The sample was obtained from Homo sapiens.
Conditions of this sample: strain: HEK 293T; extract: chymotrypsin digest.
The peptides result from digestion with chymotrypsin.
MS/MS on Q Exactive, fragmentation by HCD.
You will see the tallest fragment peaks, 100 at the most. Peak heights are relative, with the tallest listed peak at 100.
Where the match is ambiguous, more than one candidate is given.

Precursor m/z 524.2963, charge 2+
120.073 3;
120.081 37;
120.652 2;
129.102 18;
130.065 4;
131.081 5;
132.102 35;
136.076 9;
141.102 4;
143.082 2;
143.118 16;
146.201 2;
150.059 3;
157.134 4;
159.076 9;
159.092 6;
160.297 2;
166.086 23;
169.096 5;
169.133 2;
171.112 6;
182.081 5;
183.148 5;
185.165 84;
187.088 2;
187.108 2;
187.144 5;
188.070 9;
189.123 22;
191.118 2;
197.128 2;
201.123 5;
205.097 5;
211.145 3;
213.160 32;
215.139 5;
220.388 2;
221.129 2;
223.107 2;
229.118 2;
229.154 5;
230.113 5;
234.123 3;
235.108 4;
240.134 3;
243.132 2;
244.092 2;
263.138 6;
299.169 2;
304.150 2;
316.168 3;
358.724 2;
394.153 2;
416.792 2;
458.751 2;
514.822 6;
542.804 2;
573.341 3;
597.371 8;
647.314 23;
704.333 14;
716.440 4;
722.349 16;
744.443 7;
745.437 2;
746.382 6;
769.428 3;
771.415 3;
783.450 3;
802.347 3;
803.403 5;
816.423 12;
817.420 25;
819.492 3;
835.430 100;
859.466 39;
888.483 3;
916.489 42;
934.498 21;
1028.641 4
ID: LVLRDFDGL, confident, 99%
PTMs: none | Elemental formula: C48H78N12O14 | Mass error: +1.9 ppm | Backbone bonds with an ion: 7 of 8 | Source protein: Aspartate--tRNA ligase, mitochondrial (DARS2, Q6PI48) | Residues: 81-89 | Species: Homo sapiens | Residues the ladder does not order: R4-D5
Assignments: 132.102 y1, 189.123 y2, 304.150 y3, 722.349 y6, 835.430 y7, 934.498 y8, 213.160 b2, 597.371 b5, 744.443 b6, 859.466 b7, 916.489 b8, 458.751 b8++, 171.112 y2-H2O, 704.333 y6-H2O, 817.420 y7-H2O, 185.165 a2, 716.440 a6, 120.081 F immonium